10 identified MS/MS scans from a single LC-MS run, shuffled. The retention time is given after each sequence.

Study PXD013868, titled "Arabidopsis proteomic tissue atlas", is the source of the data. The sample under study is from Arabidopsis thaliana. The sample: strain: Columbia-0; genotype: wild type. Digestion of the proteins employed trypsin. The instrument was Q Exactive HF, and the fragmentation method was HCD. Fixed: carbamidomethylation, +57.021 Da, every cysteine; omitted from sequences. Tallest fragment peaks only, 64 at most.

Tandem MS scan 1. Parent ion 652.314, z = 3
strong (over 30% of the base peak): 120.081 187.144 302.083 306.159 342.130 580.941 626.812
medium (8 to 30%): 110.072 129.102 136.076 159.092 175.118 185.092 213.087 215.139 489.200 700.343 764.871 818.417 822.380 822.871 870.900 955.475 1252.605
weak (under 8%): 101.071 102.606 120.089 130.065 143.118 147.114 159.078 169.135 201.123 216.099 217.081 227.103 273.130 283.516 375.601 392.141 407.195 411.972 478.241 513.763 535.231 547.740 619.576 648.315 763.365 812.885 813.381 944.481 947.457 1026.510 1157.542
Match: TLPDEFPEAHGLINDMR
Estimated confidence: 99%
Explained peaks: [(187.144, "a2+"), (306.159, "y2+"), (580.941, "y15+++"), (342.130, "int. PDE"), (626.812, "y11++"), (120.081, "immonium F"), (818.417, "y7+"), (215.139, "b2+"), (213.087, "int. PD"), (870.900, "y15++"), (822.380, "y14++"), (489.200, "int. PDEF"), (700.343, "y12++"), (1252.605, "y11+"), (110.072, "immonium H"), (955.475, "y8+"), (175.118, "y1+"), (185.092, "int. PD-CO"), (764.871, "y13++"), (1026.510, "y9+"), (648.315, "y5+"), (513.763, "y9++"), (813.381, "y14-H2O++"), (227.103, "int. PE"), (478.241, "y8++"), (535.231, "y4+")]
tR = 85.8 min

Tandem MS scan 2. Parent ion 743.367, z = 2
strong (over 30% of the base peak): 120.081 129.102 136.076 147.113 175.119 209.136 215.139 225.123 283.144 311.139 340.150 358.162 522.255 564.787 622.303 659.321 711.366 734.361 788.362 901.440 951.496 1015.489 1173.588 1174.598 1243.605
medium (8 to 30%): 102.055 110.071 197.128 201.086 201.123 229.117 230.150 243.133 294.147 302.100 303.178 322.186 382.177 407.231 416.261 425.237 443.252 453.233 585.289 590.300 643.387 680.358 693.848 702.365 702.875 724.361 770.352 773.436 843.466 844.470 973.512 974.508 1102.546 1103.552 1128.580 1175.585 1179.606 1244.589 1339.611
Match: ELDINIEHDLM[Oxidation]K
Estimated confidence: 99%
Explained peaks: [(215.139, "a2+"), (358.162, "b3+"), (340.150, "b3-H2O+"), (1015.489, "y8+"), (788.362, "y6+"), (734.361, "precursor-H2O++"), (225.123, "b2-H2O+"), (711.366, "precursor-CH4SO++"), (659.321, "y5+"), (129.102, "y1-H2O+"), (147.113, "y1+"), (522.255, "y4+"), (1243.605, "y10+"), (901.440, "y7+"), (564.787, "y9++"), (622.303, "y10++"), (294.147, "y2+"), (724.361, "y6-CH4SO+"), (243.133, "b2+"), (110.071, "immonium H"), (407.231, "y3+"), (1179.606, "y10-CH4SO+"), (585.289, "b5+"), (201.123, "int. LD-CO"), (1128.580, "y9+"), (680.358, "b6-H2O+"), (102.055, "a1+"), (770.352, "y6-H2O+"), (453.233, "b4-H2O+"), (230.150, "y2-CH4SO+"), (590.300, "y10-CH4SO++"), (1339.611, "b11+"), (229.117, "int. LD")]
Looks chimeric with: FYAEEAEQVLQR/2 at m/z 741.86, with y1+ 175.119, y2+ 303.178, b2+ 311.139, b3+ 382.177, y3+ 416.261, y5+ 643.387, y7+ 843.466
tR = 74.3 min

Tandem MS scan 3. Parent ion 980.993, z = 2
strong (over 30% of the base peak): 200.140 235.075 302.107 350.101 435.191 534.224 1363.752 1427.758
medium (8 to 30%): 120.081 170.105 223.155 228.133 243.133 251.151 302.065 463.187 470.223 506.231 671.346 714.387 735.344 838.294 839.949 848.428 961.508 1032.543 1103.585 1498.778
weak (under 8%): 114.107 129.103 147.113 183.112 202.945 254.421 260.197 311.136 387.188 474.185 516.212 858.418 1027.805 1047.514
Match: M[Oxidation]SDIAPNLAALIGEM[Oxidation]VGAR
Estimated confidence: 99%
Explained peaks: [(1427.758, "y14+"), (350.101, "b3+"), (435.191, "a4+"), (534.224, "b5+"), (200.140, "int. NL-CO"), (235.075, "b2+"), (463.187, "b4+"), (735.344, "y7+"), (1498.778, "y15+"), (961.508, "y9+"), (228.133, "int. NL"), (1103.585, "y11+"), (1032.543, "y10+"), (506.231, "a5+"), (848.428, "y8+"), (671.346, "y7-CH4SO+"), (470.223, "b5-CH4SO+"), (714.387, "y14++"), (387.188, "int. SDIA"), (516.212, "b5-H2O+"), (858.418, "b8+")]
tR = 106.3 min

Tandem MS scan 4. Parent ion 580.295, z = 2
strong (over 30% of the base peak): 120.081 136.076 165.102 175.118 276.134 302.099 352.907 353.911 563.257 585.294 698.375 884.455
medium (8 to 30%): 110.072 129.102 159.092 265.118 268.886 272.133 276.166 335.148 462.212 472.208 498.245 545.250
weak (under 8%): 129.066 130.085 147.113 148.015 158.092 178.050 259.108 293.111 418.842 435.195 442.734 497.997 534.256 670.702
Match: FQWILHCR
Estimated confidence: 99%
Explained peaks: [(120.081, "immonium F"), (884.455, "y6+"), (175.118, "y1+"), (585.294, "y4+"), (276.134, "b2+"), (698.375, "y5+"), (472.208, "y3+"), (110.072, "immonium H"), (335.148, "y2+"), (498.245, "y7-NH3++"), (159.092, "immonium W"), (462.212, "b3+"), (259.108, "b2-NH3+"), (158.092, "y1-NH3+"), (442.734, "y6++")]
tR = 72.0 min

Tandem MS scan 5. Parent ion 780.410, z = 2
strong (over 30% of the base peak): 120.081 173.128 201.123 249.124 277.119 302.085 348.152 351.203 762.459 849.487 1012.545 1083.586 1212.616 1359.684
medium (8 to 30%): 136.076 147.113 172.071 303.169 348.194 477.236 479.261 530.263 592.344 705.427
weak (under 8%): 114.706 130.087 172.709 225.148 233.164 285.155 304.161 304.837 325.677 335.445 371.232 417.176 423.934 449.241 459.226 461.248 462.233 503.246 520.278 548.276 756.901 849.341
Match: SIFEAYSGILQGFK
Estimated confidence: 99%
Explained peaks: [(173.128, "a2+"), (277.119, "int. FE"), (849.487, "y8+"), (120.081, "immonium F"), (1083.586, "y10+"), (1012.545, "y9+"), (201.123, "b2+"), (762.459, "y7+"), (249.124, "int. FE-CO"), (351.203, "y3+"), (1212.616, "y11+"), (1359.684, "y12+"), (592.344, "y5+"), (479.261, "y4+"), (477.236, "b4+"), (147.113, "y1+"), (348.194, "b3+"), (136.076, "immonium Y"), (530.263, "b5-H2O+"), (705.427, "y6+"), (520.278, "a5+"), (462.233, "y4-NH3+"), (459.226, "b4-H2O+"), (449.241, "a4+"), (461.248, "y4-H2O+"), (130.087, "y1-NH3+"), (548.276, "b5+")]
tR = 111.6 min

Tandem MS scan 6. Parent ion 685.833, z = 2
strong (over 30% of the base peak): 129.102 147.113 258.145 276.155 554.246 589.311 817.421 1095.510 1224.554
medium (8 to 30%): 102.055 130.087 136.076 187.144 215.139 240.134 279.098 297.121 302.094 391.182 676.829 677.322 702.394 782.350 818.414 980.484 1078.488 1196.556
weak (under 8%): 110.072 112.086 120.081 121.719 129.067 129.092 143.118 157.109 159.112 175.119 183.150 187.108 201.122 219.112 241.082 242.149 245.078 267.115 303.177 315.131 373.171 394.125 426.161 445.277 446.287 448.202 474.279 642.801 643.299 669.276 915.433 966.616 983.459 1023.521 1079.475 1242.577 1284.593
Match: RIGFDLDYDEK
Estimated confidence: 99%
Explained peaks: [(1095.510, "b9+"), (276.155, "y2+"), (817.421, "b7+"), (258.145, "y2-H2O+"), (147.113, "y1+"), (129.102, "y1-H2O+"), (589.311, "b5+"), (1224.554, "b10+"), (554.246, "y4+"), (130.087, "y1-NH3+"), (136.076, "immonium Y"), (391.182, "y3+"), (980.484, "b8+"), (677.322, "precursor-NH3++"), (102.055, "immonium E"), (676.829, "precursor-H2O++"), (782.350, "y6+"), (279.098, "int. DY"), (1196.556, "y10-H2O+"), (702.394, "b6+"), (1078.488, "b9-NH3+"), (669.276, "y5+"), (373.171, "y3-H2O+"), (474.279, "b4+"), (394.125, "int. DYD"), (245.078, "int. DE"), (120.081, "immonium F"), (446.287, "a4+"), (112.086, "immonium R-NH3")]
tR = 68.4 min

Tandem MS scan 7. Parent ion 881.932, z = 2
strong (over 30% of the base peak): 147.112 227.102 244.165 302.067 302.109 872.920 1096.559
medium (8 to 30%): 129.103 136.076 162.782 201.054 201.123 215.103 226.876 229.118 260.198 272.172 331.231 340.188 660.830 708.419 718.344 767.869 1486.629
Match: EVVDSHSDADIYTALK
Estimated confidence: 99%
Explained peaks: [(872.920, "precursor-H2O++"), (1096.559, "y10+"), (147.112, "y1+"), (660.830, "y12++"), (229.118, "b2+"), (260.198, "y2+"), (767.869, "y14++"), (136.076, "immonium Y"), (331.231, "y3+"), (129.103, "y1-H2O+"), (215.103, "int. VD"), (718.344, "y13++"), (201.123, "a2+"), (708.419, "y6+")]
tR = 64.7 min

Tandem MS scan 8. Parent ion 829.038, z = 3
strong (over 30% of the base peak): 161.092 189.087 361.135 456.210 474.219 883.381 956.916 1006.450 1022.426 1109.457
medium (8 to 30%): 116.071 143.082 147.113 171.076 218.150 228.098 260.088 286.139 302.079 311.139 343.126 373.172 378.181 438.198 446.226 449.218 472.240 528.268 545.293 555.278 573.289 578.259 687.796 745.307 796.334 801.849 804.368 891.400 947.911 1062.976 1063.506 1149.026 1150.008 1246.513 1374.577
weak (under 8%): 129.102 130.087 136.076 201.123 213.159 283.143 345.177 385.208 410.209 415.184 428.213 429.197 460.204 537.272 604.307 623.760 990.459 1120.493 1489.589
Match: TSGDLVFYLDGAHSPESMEACAK
Estimated confidence: 99%
Explained peaks: [(956.916, "y17++"), (361.135, "b4+"), (161.092, "a2+"), (189.087, "b2+"), (1022.426, "y9+"), (883.381, "y16++"), (474.219, "b5+"), (1006.450, "y18++"), (456.210, "b5-H2O+"), (1109.457, "y10+"), (260.088, "int. SGD"), (449.218, "y4+"), (555.278, "b6-H2O+"), (687.796, "y13++"), (801.849, "y15++"), (573.289, "b6+"), (286.139, "int. GDL"), (446.226, "a5+"), (343.126, "b4-H2O+"), (1246.513, "y11+"), (1149.026, "y21++"), (228.098, "b3-H2O+"), (545.293, "a6+"), (378.181, "y3+"), (745.307, "y14++"), (373.172, "int. SGDL"), (218.150, "y2+"), (311.139, "int. FY"), (947.911, "y17-H2O++"), (171.076, "b2-H2O+"), (1374.577, "y13+"), (578.259, "y5+"), (796.334, "y7+"), (147.113, "y1+"), (283.143, "int. FY-CO"), (136.076, "immonium Y"), (385.208, "int. GDLV"), (129.102, "y1-H2O+"), (623.760, "y11++"), (201.123, "y2-NH3+"), (410.209, "int. VFY"), (213.159, "int. LV"), (130.087, "y1-NH3+"), (1120.493, "y20++")]
tR = 84.8 min

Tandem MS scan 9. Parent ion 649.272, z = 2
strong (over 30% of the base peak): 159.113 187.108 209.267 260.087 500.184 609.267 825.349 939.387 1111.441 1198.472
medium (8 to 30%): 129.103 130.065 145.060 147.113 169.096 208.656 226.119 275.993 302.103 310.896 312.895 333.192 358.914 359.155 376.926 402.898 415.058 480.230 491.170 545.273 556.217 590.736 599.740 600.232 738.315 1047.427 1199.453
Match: VSGDNSEEM[Oxidation]WK
Estimated confidence: 99%
Explained peaks: [(159.113, "a2+"), (187.108, "b2+"), (1111.441, "y9+"), (1198.472, "y10+"), (260.087, "int. SGD"), (609.267, "y4+"), (939.387, "y7+"), (825.349, "y6+"), (333.192, "y2+"), (147.113, "y1+"), (480.230, "y3+"), (738.315, "y5+"), (599.740, "y10++"), (226.119, "b3-H2O+"), (590.736, "y10-H2O++"), (145.060, "int. SG"), (359.155, "b4+"), (129.103, "y1-H2O+"), (556.217, "y9++"), (169.096, "b2-H2O+"), (545.273, "y4-CH4SO+")]
tR = 34.3 min

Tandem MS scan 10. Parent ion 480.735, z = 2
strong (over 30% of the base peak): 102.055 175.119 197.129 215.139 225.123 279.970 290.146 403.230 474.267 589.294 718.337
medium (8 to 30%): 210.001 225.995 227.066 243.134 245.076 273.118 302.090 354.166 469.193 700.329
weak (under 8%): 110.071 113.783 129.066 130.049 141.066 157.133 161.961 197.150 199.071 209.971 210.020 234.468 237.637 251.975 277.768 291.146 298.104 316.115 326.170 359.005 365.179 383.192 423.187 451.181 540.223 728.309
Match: ELEDAIDR
Estimated confidence: 99%
Explained peaks: [(589.294, "y5+"), (718.337, "y6+"), (215.139, "a2+"), (474.267, "y4+"), (290.146, "y2+"), (403.230, "y3+"), (175.119, "y1+"), (225.123, "b2-H2O+"), (102.055, "a1+"), (700.329, "y6-H2O+"), (469.193, "b4-H2O+"), (243.134, "b2+"), (354.166, "b3-H2O+"), (245.076, "int. ED"), (273.118, "y2-NH3+"), (227.066, "int. ED-H2O"), (237.637, "y4++"), (316.115, "int. EDA"), (298.104, "int. EDA-H2O")]
tR = 43.4 min